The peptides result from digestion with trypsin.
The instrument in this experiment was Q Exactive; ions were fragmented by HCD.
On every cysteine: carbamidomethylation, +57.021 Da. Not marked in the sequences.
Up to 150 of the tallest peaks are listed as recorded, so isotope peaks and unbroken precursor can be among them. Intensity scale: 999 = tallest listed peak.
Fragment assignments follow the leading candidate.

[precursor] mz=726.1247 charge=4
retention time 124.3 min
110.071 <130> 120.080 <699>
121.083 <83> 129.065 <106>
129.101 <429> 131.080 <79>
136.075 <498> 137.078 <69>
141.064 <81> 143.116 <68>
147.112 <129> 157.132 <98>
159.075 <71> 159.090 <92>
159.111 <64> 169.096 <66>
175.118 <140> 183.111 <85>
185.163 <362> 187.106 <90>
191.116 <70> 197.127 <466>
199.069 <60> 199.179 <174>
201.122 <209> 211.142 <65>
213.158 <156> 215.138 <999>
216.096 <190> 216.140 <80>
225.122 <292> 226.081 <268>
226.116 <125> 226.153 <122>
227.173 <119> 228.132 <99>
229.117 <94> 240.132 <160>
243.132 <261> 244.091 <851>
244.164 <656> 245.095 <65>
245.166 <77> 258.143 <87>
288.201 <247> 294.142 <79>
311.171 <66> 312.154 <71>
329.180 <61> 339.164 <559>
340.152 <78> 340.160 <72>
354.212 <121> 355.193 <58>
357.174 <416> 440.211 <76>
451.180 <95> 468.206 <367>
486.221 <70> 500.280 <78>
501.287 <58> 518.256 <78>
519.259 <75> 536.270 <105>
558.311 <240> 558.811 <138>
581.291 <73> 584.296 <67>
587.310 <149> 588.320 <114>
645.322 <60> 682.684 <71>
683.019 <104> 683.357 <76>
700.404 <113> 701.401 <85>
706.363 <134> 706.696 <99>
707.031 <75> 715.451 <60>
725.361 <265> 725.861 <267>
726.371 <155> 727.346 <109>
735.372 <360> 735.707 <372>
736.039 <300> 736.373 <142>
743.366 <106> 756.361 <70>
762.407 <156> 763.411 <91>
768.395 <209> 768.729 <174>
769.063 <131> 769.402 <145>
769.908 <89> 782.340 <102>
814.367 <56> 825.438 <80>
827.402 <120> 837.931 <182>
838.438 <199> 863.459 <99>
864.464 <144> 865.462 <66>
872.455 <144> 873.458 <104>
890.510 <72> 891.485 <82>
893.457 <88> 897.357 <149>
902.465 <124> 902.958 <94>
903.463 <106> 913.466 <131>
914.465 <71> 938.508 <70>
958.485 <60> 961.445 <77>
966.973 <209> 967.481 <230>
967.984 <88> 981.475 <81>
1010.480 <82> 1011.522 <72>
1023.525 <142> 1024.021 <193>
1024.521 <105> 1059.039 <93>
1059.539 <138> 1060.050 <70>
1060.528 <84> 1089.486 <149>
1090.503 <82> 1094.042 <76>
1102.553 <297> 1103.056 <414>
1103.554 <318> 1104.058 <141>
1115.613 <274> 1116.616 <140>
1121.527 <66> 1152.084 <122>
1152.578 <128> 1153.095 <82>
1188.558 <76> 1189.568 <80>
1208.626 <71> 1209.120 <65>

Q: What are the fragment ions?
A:
| m/z | ion |
|---|---|
| 215.138 | a2 |
| 244.091 | int. NE |
| 120.080 | imm(F) |
| 244.164 | y2 |
| 339.164 | b3-H2O |
| 136.075 | imm(Y) |
| 129.101 | y1-H2O |
| 357.174 | b3 |
| 1103.056 | y18^2+ 13C |
| 735.707 | y18^3+ 13C |
| 468.206 | b4-H2O |
| 185.163 | int. LV-CO |
| 735.372 | y18^3+ |
| 1103.554 | y18^2+ 13C2 |
| 736.039 | y18^3+ 13C2 |
| 1102.553 | y18^2+ |
| 225.122 | b2-H2O |
| 1115.613 | y9 |
| 226.081 | int. NE-H2O |
| 243.132 | b2 |
| 558.311 | y9^2+ |
| 967.481 | y15^2+ 13C |
| 768.395 | y19^3+ |
| 966.973 | y15^2+ |
| 838.438 | y13^2+ 13C |
| 1024.021 | y16^2+ 13C |
| 216.096 | int. NE-CO |
| 837.931 | y13^2+ |
| 768.729 | y19^3+ 13C |
| 240.132 | int. VSA-H2O |
| 762.407 | y6 |
| 213.158 | int. LV |
| 769.402 | y19^3+ 13C3 |
| 736.373 | y18^3+ 13C3 |
| 1023.525 | y16^2+ |
| 1104.058 | y18^2+ 13C3 |
| 1116.616 | y9 13C |
| 558.811 | y9^2+ 13C |
| 1059.539 | y17^2+ 13C |
| 706.363 | y17^3+ |
| 769.063 | y19^3+ 13C2 |
| 110.071 | imm(H) |
| 147.112 | y1 |
| 1152.578 | b19^2+ 13C |
| 226.116 | int. QP |
| 902.465 | y14^2+ |
| 1152.084 | b19^2+ |
| 226.153 | y2-H2O |
| 354.212 | y3-H2O |
| 1024.521 | y16^2+ 13C2 |
| 683.019 | y16^3+ 13C |
| 228.132 | int. LN |
| 706.696 | y17^3+ 13C |
| 1059.039 | y17^2+ |
| 763.411 | y6 13C |
| 187.106 | int. VS |
| 967.984 | y15^2+ 13C2 |
| 893.457 | y14-H2O^2+ |
| 258.143 | int. VSA |
| 121.083 | imm(F) 13C |
| 141.064 | int. SA-H2O |
| 216.140 | a2 13C |
| 131.080 | int. SA-CO |
| 340.152 | b3-NH3 |
| 245.166 | y2 13C |
| 1094.042 | y18-NH3^2+ |
| 683.357 | y16^3+ 13C2 |
| 707.031 | y17^3+ 13C2 |
| 581.291 | b5-H2O |
| 890.510 | y7 |
| 1208.626 | y20^2+ |
| 159.075 | int. SA |
| 682.684 | y16^3+ |
| 1060.050 | y17^2+ 13C2 |
| 486.221 | b4 |
| 756.361 | b13^2+ |
| 137.078 | imm(Y) 13C |
| 169.096 | int. VS-H2O |
| 245.095 | int. NE 13C |
| 1209.120 | y20^2+ 13C |
| 159.111 | int. VS-CO |
| 329.180 | a3 |
| 355.193 | y3-NH3 |

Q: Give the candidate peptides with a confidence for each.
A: ELNELVSAIEEHFFQPQKYNLQPK, 99%

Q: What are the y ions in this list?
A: y1, y2, y6, y7, y9, y13, y14, y15, y16, y17, y18, y19 and y20.

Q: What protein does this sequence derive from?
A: Phosphopentomutase (PGM2, Q96G03), residues 587 to 610.

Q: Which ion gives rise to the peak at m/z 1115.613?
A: For m/z 1115.613, the assignment is y9: the last 9 residues (PQKYNLQPK), charge 1+.